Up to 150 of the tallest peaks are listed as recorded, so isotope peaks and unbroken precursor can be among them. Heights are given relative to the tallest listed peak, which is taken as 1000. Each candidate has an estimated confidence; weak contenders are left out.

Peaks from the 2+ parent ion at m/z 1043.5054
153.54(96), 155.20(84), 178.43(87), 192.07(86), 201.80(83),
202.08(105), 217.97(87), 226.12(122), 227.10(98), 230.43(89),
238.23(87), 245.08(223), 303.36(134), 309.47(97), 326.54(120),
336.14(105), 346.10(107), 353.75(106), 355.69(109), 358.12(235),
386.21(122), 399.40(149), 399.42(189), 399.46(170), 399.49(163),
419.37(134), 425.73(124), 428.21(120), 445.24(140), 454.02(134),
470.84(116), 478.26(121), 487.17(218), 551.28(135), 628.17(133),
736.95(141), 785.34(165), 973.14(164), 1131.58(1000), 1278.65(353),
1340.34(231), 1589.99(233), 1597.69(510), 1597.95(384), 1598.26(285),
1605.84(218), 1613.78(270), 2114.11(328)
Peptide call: ATSNVFGMFPQNQIQEFK
Assignment confidence: 60%
Observed mass: 2084.996 Da
Matched peaks: 336.14: internal-FGM | 551.28: y4 | 1131.58: y9 | 1278.65: y10 | 1613.78: y13

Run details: The biological source of the sample is Schistosoma mansoni. Sample conditions: material: esophageal fragment of adult worm; time: adult, 45 days after mouse infection. The proteins were cleaved with trypsin. Spectrometer: Q Exactive HF.